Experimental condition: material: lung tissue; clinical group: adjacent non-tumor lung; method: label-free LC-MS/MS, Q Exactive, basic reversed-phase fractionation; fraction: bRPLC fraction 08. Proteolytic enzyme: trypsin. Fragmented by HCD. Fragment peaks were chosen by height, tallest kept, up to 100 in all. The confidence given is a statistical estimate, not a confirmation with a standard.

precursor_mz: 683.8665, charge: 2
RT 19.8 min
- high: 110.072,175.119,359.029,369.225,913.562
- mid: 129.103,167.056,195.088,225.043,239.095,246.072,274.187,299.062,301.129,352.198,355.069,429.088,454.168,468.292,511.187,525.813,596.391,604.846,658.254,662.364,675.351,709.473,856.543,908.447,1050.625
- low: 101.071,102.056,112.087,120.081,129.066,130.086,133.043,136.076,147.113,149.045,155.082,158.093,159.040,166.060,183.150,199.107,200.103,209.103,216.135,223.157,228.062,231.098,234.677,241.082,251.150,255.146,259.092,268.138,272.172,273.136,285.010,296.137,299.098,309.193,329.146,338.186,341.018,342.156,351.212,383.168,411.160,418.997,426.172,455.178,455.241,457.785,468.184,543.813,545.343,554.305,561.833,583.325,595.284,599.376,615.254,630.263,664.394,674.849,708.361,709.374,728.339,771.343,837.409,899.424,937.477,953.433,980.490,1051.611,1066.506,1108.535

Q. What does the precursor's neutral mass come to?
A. 1365.718 Da, found by subtracting 1.00728 from the m/z and multiplying the difference by 2.

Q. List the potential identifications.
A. (+43.01)-DSAHGFLKVPPR
P(correct): 99%

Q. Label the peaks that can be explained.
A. imm H = 110.072, imm R-NH3 = 112.087, imm F = 120.081, y1-NH3 = 158.093, b1 = 159.040, y1 = 175.119, internal-HG = 195.088, internal-AH = 209.103, b2-H2O = 228.062, b2 = 246.072, y2-NH3 = 255.146, y2 = 272.172, internal-SAH = 296.137, b3-H2O = 299.098, internal-HGF = 342.156, y3-H2O = 351.212, y3-NH3 = 352.198, y3 = 369.225, a4 = 426.172, b4 = 454.168, internal-HGFL = 455.241, y4 = 468.292, b5 = 511.187, y9^2 = 525.813, y5 = 596.391, y11^2 = 604.846, a6 = 630.263, b6 = 658.254, p-NH3^2 = 675.351, y6 = 709.473, b7 = 771.343, y7 = 856.543, y8 = 913.562, b9-H2O = 980.490, y9 = 1050.625